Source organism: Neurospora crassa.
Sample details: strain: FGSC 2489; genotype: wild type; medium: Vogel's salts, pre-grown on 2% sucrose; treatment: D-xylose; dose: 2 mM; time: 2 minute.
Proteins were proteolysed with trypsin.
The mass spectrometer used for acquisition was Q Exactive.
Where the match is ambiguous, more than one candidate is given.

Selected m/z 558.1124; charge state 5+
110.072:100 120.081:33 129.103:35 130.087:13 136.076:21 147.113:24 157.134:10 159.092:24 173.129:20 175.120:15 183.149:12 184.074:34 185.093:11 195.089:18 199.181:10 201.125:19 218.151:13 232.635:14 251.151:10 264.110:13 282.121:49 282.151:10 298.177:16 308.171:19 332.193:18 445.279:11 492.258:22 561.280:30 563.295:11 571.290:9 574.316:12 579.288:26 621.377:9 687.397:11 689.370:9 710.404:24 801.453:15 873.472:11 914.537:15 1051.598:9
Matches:
  SGHPISPASLGHLIPSLAHLDQIINAK (very likely)
Mods: none | Share of listed intensity explained: 67% | Backbone bonds with an ion: 12 of 26 | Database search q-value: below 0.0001 | Protein: Gasdermin-like protein rcd-1-1 (rcd-1-1, Q7SBA0) | Organism: Neurospora crassa | Measured neutral mass: 2785.526 Da
Ion assignments:
110.072 100 imm. H
120.081 33 unassigned
129.103 35 y1-H2O
130.087 13 y1-NH3
136.076 21 unassigned
147.113 24 y1
157.134 10 unassigned
159.092 24 unassigned
173.129 20 unassigned
175.120 15 unassigned
183.149 12 unassigned
184.074 34 unassigned
185.093 11 SP internal
195.089 18 GH internal
199.181 10 unassigned
201.125 19 y2-NH3
218.151 13 y2
232.635 14 unassigned
251.151 10 HL internal
264.110 13 b3-H2O
282.121 49 b3
282.151 10 unassigned
298.177 16 PIS internal
308.171 19 LGH internal
332.193 18 y3
445.279 11 y4
492.258 22 b5
561.280 30 b6-H2O
563.295 11 PASLGH internal
571.290 9 b12++
574.316 12 unassigned
579.288 26 b6
621.377 9 unassigned
687.397 11 unassigned
689.370 9 unassigned
710.404 24 y13++
801.453 15 y7
873.472 11 unassigned
914.537 15 y8
1051.598 9 y9